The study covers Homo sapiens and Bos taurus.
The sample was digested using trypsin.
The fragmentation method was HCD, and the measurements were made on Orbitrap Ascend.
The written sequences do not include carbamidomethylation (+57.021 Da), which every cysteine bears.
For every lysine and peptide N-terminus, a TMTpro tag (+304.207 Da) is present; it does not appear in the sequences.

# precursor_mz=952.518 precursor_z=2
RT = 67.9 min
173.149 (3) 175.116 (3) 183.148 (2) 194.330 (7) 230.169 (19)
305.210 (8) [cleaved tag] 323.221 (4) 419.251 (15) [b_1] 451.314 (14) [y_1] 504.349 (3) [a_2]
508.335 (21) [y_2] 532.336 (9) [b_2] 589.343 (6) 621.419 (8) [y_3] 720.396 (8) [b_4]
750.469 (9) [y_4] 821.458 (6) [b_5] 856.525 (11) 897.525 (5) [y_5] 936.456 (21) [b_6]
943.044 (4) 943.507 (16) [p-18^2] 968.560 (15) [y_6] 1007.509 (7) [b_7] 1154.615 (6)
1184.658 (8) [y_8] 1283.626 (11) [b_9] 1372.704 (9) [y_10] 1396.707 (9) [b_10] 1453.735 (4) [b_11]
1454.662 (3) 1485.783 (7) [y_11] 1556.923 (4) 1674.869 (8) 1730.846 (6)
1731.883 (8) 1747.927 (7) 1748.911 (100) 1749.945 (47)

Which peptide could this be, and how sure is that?
NLGMTDAFELGK
Confidence in the match: 99%
Competing matches: none close

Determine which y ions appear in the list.
y1, y2, y3, y4, y5, y6, y8, y10 and y11.